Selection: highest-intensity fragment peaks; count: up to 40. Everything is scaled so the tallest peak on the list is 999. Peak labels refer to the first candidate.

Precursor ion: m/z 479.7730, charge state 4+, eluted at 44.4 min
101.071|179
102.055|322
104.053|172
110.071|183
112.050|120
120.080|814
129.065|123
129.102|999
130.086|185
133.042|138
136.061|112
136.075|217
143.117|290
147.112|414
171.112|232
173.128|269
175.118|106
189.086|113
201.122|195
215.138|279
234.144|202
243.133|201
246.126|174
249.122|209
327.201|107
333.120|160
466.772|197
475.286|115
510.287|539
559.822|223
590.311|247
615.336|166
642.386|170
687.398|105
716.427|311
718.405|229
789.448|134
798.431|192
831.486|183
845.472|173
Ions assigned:
mz,ion
147.112,y1
234.144,y2
475.286,y4
590.311,y5
718.405,y6
831.486,y7
466.772,y8^2+
510.287,y9^2+
559.822,y10^2+
798.431,b7
129.102,y1-H2O
130.086,y1-NH3
615.336,y11-NH3^2+
101.071,imm(Q)
102.055,imm(E)
Call: IKGLEEQVSTLKDQLSK [0.99]
Mods: none | Theoretical neutral mass: 1915.0626 Da | Precursor error: +0.1 ppm | Explained intensity: 46% | Cleavages seen: 9 of 16 | Residues the ladder does not order: I1-Q7, Q14-L15

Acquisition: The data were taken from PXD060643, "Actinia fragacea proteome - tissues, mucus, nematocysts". The sample was obtained from Actinia fragacea. Enzyme: trypsin. The instrument used was Q Exactive HF.